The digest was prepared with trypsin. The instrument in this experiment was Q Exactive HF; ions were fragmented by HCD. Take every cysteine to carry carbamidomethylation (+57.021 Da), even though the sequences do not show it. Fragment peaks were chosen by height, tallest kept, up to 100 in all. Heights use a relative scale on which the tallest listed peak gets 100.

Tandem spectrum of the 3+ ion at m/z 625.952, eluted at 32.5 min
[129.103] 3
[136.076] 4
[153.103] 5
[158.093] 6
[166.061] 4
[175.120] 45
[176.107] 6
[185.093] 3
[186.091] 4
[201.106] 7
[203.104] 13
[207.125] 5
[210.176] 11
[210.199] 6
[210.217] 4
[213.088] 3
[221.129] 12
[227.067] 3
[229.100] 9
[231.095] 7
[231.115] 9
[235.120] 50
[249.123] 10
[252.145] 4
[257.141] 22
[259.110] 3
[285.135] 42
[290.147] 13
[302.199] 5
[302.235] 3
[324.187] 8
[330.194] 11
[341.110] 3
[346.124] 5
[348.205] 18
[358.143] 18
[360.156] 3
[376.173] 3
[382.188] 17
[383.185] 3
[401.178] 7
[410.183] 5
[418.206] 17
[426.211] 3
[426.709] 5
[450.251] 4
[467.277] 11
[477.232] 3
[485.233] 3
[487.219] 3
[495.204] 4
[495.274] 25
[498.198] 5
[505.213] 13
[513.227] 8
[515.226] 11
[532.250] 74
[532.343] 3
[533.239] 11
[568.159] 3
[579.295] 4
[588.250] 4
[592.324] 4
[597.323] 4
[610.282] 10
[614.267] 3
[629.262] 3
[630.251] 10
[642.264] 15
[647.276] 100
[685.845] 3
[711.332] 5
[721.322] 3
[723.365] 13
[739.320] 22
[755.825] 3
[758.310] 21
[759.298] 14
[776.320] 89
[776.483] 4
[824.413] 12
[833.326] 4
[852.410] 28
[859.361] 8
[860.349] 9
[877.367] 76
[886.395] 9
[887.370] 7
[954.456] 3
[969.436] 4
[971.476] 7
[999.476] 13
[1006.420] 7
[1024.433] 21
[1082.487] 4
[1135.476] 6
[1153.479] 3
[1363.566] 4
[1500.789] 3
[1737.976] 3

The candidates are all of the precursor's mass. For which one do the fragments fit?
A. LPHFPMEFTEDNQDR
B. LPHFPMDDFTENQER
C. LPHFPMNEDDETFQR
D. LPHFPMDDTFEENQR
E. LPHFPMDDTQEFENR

Which one? A, LPHFPMEFTEDNQDR. Matched b and y ion counts: 16 for A, 6 for B, 7 for C, 6 for D and 7 for E.

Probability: 0.99
What each peak is: y1 at 175.120, y2 at 290.147, y3 at 418.206, y4 at 532.250, y5 at 647.276, y6 at 776.320, y7 at 877.367, y8 at 1024.433, y9 at 1153.479, b3 at 348.205, b4 at 495.274, b5 at 592.324, b6 at 723.365, b7 at 852.410, b7^2 at 426.709, b8 at 999.476, y1-NH3 at 158.093, y3-NH3 at 401.178, y4-NH3 at 515.226, y5-H2O at 629.262, y5-NH3 at 630.251, y6-H2O at 758.310, y6-NH3 at 759.298, y7-H2O at 859.361, y8-H2O at 1006.420, y9-H2O at 1135.476, y11-H2O at 1363.566, y12-H2O^2 at 755.825, b3-H2O at 330.194, a4 at 467.277, a7 at 824.413, int(PM-CO) at 201.106, int(PH-CO) at 207.125, int(FT-CO) at 221.129, int(PM) at 229.100, int(FT-H2O) at 231.115, int(PH) at 235.120, int(FT) at 249.123, int(HF-CO) at 257.141, int(HF) at 285.135, int(TED) at 346.124, int(PME) at 358.143, int(FPM) at 376.173, int(PHF) at 382.188, int(FPME) at 505.213, int(HFPM) at 513.227, int(PHFPM) at 610.282, int(PHFPME) at 739.320